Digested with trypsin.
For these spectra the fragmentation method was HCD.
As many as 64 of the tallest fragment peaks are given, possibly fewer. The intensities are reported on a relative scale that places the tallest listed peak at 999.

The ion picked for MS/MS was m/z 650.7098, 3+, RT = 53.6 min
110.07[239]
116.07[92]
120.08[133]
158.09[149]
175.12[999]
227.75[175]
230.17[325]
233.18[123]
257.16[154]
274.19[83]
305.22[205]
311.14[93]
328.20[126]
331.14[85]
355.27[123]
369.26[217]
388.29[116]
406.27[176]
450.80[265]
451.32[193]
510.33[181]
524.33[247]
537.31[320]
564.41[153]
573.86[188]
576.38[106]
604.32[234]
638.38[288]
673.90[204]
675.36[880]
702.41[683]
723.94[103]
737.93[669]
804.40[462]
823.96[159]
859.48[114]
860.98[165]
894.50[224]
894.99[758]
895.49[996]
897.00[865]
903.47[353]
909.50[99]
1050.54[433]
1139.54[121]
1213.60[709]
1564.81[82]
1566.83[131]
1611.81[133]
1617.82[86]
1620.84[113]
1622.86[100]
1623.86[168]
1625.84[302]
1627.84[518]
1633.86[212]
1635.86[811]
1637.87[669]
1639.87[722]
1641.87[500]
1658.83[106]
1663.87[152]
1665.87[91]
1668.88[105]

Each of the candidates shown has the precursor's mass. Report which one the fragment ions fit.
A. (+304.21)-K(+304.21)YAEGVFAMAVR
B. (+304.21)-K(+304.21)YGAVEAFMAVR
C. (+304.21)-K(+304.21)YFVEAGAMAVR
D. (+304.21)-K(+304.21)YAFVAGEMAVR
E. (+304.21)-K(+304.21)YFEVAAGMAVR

C: (+304.21)-K(+304.21)YFVEAGAMAVR. Matching the b and y ions to the spectrum gives 8 for A, 7 for B, 16 for C, 7 for D and 13 for E.

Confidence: 0.99
Explained peaks: 120.08 F immonium | 158.09 y1-NH3 | 175.12 y1 | 257.16 y2-NH3 | 274.19 y2 | 305.22 tag ion | 328.20 y3-NH3 | 331.14 internal AGAM | 369.26 b1^2+ | 450.80 b2^2+ | 524.33 b3^2+ | 573.86 b4^2+ | 604.32 y6 | 638.38 b5^2+ | 673.90 b6^2+ | 675.36 y7 | 702.41 b7^2+ | 737.93 b8^2+ | 804.40 y8 | 903.47 y9 | 1050.54 y10 | 1213.60 y11